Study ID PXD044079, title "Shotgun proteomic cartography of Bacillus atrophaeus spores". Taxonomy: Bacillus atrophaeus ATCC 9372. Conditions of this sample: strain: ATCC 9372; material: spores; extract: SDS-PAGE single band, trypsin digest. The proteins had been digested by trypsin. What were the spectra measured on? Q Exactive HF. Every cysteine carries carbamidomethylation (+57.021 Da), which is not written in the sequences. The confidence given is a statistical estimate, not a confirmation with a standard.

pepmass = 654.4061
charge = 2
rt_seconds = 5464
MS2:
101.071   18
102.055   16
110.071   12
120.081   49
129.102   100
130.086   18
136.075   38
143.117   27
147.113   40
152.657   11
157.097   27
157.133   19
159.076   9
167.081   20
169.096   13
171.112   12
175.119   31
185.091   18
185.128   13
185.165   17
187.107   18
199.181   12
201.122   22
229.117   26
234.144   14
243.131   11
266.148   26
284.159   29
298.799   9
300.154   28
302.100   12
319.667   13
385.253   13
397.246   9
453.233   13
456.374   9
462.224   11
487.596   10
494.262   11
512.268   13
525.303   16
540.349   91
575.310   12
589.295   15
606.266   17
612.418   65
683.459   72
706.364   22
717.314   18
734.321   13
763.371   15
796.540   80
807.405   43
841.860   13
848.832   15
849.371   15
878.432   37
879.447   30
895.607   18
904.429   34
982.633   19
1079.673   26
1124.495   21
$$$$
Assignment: IDPSVLAPLVKR [99%]
Chemical formula: C60H106N16O16
Monoisotopic mass: 1306.7973 Da
Precursor mass error: +0.3 ppm
Taxon: Bacillus atrophaeus
Precursor neutral mass: 1306.798 Da
Assignments: y1 +R (175.12), y5 (612.42), y6 +A (683.46), y7 +L (796.54), y8 +V (895.61), y9 +S (982.63), y10++ +P (540.35), b2 +ID (229.12), b5 +PSV (512.27), y3-NH3 (385.25), b5-H2O (494.26), a2 (201.12), int PSV-H2O (266.15), int PSV (284.16), int PSVL (397.25)